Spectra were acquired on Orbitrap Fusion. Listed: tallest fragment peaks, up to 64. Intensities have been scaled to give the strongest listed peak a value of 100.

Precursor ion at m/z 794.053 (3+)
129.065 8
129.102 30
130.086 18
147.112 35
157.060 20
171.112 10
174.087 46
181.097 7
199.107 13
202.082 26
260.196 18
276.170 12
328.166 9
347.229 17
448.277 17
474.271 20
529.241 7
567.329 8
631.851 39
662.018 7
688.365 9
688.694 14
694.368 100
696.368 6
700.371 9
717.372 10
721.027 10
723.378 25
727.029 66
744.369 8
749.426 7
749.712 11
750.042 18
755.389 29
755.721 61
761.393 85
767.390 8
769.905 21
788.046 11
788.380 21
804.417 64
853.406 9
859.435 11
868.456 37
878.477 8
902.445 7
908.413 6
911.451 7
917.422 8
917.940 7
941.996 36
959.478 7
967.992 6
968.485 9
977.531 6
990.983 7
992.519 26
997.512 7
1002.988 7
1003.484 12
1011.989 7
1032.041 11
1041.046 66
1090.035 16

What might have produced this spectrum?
{"NSPTFKS(+79.97)FEERVETTVTSLK": "secure, 99%"}

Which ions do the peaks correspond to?
p-H3PO4³⁺ at 761.393; y(18)³⁺ at 727.029; y(18)-H3PO4²⁺ at 1041.046; y(14)-H3PO4²⁺ at 804.417; a(2) at 174.087; y(11)²⁺ at 631.851; y(15)-H3PO4²⁺ at 868.456; y(16)-H3PO4²⁺ at 941.996; y(1) at 147.112; y(1)-H2O at 129.102; y(17)-H3PO4²⁺ at 992.519; b(2) at 202.082; p-NH3³⁺ at 788.380; y(13)²⁺ at 769.905; PTFK internal at 474.271; y(1)-NH3 at 130.086; y(2) at 260.196; y(3) at 347.229; y(4) at 448.277; y(18)²⁺ at 1090.035; PT internal at 199.107; FK internal at 276.170; p-H2O³⁺ at 788.046; PT-CO internal at 171.112; y(14)²⁺ at 853.406; b(7)-H3PO4 at 744.369; y(8) at 878.477; y(10)²⁺ at 567.329; PT-H2O internal at 181.097; y(16)²⁺ at 990.983; b(5)-H2O at 529.241; b(18)-H3PO4²⁺ at 1011.989; y(12)²⁺ at 696.368